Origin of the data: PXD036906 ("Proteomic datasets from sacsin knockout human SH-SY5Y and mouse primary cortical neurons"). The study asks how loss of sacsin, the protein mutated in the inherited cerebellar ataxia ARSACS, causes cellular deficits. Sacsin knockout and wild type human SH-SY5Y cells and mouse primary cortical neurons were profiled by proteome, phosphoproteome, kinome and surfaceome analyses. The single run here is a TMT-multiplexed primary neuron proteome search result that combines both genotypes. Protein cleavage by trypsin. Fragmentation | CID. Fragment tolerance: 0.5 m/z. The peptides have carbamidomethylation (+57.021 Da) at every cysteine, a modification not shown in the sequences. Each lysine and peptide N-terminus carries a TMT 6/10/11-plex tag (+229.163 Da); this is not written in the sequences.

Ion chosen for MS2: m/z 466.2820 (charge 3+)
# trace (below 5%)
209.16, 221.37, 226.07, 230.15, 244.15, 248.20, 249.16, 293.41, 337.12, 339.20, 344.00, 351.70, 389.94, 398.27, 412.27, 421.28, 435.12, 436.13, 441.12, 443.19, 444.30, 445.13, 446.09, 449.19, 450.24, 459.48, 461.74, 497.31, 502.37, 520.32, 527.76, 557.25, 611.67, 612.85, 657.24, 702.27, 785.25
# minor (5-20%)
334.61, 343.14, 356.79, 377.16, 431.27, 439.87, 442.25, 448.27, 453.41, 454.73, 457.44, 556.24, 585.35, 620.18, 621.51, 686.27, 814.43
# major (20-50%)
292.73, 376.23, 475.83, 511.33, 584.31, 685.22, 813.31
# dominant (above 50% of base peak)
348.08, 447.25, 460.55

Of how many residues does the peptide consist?
It has 8 residues.

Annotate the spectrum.
292.73 is y3^2+, 343.14 is b1 or b4^2+, 356.79 is y4^2+, 376.23 is y1, 377.16 is y1 iso1, 421.28 is y5^2+, 442.25 is b2, 443.19 is b2 iso1, 447.25 is y2, 448.27 is y2 iso1, 460.55 is p-18^3+, 475.83 is b6^2+, 511.33 is b7^2+, 556.24 is b3, 557.25 is b3 iso1, 584.31 is y3, 585.35 is y3 iso1, 685.22 is b4, 686.27 is b4 iso1, 813.31 is b5, 814.43 is b5 iso1

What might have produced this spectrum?
LVNEQHAK
Confidence: 99%

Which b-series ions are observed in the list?
b2, b3, b4, b5, b6 and b7.

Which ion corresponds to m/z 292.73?
The ion y3^2+ accounts for m/z 292.73: the last 3 residues (HAK), charge 2+.

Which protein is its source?
Cerebellar degeneration-related protein 2-like (Cdr2l, A2A6T1), residues 75 to 82.

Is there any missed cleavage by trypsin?
Missed cleavages: none.